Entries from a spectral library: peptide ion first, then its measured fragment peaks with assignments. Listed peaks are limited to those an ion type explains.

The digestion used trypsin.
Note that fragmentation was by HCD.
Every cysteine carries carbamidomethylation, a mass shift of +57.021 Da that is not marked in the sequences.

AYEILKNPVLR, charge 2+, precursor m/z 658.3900
moz:175.1189 i:22 id:y1
moz:207.1127 i:98 id:a2
moz:235.1076 i:87 id:b2
moz:293.1151 i:20 id:int. YE
moz:364.1495 i:89 id:b3
moz:477.2386 i:19 id:b4
moz:484.3255 i:41 id:y4
moz:541.3356 i:27 id:y9(2+)
moz:598.3634 i:60 id:y5
moz:726.4646 i:100 id:y6
moz:839.5463 i:99 id:y7
moz:952.6244 i:34 id:y8
moz:1081.6643 i:36 id:y9
Confidence: secure, 99%

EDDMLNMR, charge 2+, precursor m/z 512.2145
moz:175.1188 i:51 id:y1
moz:227.0649 i:26 id:b2-H2O
moz:228.1351 i:36 id:int. LN
moz:342.0909 i:30 id:b3-H2O
moz:420.2019 i:76 id:y3
moz:533.2809 i:100 id:y4
moz:664.3235 i:36 id:y5
moz:779.3594 i:47 id:y6
Confidence: secure, 99%